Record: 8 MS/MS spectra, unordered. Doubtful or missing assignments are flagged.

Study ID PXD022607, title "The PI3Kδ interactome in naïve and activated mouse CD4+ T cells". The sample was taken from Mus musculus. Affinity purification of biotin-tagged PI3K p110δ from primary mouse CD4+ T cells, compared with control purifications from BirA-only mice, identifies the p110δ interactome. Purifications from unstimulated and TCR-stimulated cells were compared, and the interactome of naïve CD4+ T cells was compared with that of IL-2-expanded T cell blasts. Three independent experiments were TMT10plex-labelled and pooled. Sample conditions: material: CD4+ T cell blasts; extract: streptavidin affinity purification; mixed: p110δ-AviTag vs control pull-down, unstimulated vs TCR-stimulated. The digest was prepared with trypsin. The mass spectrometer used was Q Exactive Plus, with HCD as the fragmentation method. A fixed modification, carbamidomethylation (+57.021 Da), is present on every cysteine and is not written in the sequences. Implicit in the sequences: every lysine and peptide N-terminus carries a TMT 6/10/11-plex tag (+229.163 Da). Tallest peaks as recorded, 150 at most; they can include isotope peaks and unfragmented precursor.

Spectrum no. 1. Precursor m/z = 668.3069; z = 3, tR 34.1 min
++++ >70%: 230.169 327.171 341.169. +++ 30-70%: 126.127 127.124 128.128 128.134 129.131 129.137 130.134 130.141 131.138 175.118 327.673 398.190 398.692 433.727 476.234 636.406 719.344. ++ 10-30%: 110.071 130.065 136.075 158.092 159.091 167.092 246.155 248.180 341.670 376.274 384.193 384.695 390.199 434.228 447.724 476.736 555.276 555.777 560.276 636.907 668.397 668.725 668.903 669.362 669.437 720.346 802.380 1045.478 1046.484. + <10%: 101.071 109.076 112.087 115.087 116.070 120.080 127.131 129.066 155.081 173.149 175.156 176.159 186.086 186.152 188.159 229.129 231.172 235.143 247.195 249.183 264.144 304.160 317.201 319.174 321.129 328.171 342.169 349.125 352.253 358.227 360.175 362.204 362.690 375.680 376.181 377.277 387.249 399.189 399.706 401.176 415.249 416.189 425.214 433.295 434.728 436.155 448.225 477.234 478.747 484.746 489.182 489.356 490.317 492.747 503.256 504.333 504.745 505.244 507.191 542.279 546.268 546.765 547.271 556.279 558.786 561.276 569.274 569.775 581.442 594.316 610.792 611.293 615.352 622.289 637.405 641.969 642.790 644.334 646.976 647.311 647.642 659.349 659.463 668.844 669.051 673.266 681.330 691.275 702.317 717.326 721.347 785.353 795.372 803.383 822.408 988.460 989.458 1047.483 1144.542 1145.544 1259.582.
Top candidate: no reliable match

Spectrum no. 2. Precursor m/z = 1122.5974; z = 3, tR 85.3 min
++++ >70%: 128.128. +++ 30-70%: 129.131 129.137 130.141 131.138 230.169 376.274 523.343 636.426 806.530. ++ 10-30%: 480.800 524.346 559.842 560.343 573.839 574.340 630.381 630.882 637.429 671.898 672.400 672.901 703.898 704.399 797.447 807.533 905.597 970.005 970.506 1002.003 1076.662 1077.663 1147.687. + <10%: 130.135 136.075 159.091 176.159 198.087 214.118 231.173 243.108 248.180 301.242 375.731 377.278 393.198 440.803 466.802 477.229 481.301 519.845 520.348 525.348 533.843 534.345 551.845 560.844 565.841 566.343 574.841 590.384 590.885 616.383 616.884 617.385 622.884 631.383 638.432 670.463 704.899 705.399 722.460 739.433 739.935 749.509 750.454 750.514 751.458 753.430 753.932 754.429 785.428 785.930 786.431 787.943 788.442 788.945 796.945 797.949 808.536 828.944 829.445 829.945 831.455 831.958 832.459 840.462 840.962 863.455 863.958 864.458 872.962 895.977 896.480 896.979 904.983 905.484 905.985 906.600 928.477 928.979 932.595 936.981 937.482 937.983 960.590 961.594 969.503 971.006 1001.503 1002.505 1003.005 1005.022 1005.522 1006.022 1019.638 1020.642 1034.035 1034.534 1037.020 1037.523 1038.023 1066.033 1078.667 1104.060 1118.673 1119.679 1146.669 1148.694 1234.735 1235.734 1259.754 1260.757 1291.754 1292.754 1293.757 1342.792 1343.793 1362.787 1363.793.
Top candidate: unidentified

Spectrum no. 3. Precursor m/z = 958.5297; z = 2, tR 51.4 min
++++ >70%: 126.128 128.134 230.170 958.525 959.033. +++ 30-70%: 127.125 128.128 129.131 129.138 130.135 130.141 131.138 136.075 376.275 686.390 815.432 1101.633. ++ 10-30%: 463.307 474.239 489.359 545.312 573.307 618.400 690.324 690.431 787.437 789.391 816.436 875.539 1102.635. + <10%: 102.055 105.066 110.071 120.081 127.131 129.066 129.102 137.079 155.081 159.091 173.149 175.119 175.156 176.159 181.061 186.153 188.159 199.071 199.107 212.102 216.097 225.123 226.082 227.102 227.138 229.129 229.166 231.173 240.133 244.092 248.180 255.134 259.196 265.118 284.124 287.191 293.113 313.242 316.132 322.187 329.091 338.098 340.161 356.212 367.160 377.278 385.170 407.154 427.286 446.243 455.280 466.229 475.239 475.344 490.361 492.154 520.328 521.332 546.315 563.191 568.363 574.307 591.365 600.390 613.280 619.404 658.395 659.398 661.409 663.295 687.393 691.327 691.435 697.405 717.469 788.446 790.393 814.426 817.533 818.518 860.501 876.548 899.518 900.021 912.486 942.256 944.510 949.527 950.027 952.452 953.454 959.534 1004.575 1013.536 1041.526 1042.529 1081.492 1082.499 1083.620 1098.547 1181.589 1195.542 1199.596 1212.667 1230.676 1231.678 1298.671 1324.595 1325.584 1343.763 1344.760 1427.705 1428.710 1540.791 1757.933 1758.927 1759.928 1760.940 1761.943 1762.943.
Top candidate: none found

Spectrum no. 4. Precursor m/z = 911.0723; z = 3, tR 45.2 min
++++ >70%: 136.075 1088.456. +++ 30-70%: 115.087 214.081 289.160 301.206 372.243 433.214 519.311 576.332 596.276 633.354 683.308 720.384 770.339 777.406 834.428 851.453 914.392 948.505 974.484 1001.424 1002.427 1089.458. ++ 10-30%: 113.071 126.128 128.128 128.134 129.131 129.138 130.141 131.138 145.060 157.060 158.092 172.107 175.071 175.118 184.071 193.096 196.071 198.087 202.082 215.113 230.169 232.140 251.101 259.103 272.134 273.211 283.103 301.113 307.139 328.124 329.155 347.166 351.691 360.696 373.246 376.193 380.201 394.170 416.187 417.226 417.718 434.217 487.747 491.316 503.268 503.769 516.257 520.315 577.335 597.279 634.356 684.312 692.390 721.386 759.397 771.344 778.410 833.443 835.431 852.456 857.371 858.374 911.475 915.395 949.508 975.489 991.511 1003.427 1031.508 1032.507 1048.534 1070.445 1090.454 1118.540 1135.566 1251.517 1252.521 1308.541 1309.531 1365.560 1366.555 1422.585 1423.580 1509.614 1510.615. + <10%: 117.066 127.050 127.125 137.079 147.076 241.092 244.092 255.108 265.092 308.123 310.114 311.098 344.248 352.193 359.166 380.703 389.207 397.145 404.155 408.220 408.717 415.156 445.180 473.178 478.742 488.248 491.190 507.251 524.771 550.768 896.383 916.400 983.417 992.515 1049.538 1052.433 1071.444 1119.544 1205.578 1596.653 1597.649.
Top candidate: not identified

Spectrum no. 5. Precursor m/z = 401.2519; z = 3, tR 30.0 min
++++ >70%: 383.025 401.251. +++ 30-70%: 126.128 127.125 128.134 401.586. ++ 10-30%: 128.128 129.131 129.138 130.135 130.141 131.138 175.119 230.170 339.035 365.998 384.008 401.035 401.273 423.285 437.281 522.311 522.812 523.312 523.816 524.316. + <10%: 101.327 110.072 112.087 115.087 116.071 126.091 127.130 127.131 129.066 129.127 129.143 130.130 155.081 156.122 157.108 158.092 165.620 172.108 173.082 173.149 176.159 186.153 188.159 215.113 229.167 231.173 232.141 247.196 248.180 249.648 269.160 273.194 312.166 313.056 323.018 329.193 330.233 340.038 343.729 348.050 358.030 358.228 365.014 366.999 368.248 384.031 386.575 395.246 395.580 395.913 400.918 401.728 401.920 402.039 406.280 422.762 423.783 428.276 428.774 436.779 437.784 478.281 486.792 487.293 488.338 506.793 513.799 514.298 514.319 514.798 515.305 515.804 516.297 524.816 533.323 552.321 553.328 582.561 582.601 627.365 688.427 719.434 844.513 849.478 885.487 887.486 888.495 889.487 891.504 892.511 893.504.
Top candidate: QGTKPGR, medium, 80%
Marked peaks:
175.119: y_1
232.141: y_2
329.193: y_3
343.729: y_4^2
844.513: y_6
422.762: y_6^2
358.228: b_1
516.297: b_3
437.281: b_4^2
514.319: b_6^2
157.108: y_1-H2O
158.092: y_1-NH3
215.113: y_2-NH3
312.166: y_3-NH3
428.276: b_4-H2O^2
330.233: a_1
395.246: p-H2O^3
395.580: p-NH3^3
401.251: p^3
112.087: R-NH3 immonium
230.170: intact tag
126.128: reporter ion
127.125: reporter ion
127.130: reporter ion
127.131: reporter ion
128.128: reporter ion
128.134: reporter ion
129.127: reporter ion
129.131: reporter ion
129.138: reporter ion
129.143: reporter ion
130.130: reporter ion
130.135: reporter ion
130.141: reporter ion
131.138: reporter ion
231.173: intact tag iso1
395.913: p-NH3^3 iso1
401.586: p^3 iso1
401.920: p^3 iso2
428.774: b_4-H2O^2 iso1
437.784: b_4^2 iso1

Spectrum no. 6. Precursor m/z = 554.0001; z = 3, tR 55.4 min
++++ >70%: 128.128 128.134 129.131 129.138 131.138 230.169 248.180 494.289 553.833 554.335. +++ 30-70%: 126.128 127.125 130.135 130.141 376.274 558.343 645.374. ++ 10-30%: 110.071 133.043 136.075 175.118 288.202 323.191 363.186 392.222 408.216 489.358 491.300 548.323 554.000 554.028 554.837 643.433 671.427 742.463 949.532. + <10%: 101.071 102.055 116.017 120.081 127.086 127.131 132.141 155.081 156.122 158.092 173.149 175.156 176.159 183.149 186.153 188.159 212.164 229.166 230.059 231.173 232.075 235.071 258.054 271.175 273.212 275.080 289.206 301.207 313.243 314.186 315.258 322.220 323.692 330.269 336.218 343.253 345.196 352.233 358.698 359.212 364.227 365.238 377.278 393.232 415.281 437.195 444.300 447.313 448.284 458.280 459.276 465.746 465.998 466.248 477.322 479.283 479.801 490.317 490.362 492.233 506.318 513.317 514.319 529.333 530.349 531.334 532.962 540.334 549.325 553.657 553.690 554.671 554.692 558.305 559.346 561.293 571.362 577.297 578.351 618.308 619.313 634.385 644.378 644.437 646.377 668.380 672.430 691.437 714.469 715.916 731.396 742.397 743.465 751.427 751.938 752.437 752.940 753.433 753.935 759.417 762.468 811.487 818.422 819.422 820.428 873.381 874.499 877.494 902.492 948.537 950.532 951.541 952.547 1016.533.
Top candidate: YLEKYEK, medium, 65%
Marked peaks:
376.274: y_1
668.380: y_3
513.317: y_4^2
634.385: y_6^2
393.232: b_1
506.318: b_2
365.238: a_1
548.323: p-NH3^3
554.000: p^3
102.055: E immonium
136.075: Y immonium
230.169: intact tag
126.128: reporter ion
127.125: reporter ion
127.131: reporter ion
128.128: reporter ion
128.134: reporter ion
129.131: reporter ion
129.138: reporter ion
130.135: reporter ion
130.141: reporter ion
131.138: reporter ion
132.141: reporter ion iso1
231.173: intact tag iso1
377.278: y_1 iso1

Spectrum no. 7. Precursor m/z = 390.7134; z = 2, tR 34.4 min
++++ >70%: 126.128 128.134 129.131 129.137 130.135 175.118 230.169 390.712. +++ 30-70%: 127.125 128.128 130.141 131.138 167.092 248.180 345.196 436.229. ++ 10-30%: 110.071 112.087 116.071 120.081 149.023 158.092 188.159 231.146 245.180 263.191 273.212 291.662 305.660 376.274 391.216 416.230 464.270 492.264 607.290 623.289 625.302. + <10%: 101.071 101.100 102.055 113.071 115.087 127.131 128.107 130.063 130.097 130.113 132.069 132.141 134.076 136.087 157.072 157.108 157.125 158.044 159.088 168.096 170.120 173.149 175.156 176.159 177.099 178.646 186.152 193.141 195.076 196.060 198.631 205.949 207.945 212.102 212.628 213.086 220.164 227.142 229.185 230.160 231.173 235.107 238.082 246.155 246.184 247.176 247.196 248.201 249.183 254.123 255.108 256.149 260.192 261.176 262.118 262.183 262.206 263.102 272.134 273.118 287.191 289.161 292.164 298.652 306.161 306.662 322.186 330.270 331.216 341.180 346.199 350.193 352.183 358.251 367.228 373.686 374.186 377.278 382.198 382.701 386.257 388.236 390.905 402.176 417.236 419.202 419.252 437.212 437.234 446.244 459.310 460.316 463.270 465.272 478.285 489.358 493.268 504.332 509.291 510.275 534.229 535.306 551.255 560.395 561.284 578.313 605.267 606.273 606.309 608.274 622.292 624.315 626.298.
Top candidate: none found

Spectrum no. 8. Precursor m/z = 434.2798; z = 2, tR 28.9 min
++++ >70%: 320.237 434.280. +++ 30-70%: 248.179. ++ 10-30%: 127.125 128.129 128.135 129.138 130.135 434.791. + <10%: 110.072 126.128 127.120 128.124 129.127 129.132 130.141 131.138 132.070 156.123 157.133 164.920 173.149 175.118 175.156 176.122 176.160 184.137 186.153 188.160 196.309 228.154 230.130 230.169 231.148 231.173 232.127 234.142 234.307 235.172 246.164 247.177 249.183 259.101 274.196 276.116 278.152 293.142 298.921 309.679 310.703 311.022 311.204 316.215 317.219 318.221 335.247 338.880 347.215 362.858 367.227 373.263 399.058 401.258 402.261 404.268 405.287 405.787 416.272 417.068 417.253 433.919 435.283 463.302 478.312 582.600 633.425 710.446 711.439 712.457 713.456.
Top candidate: none found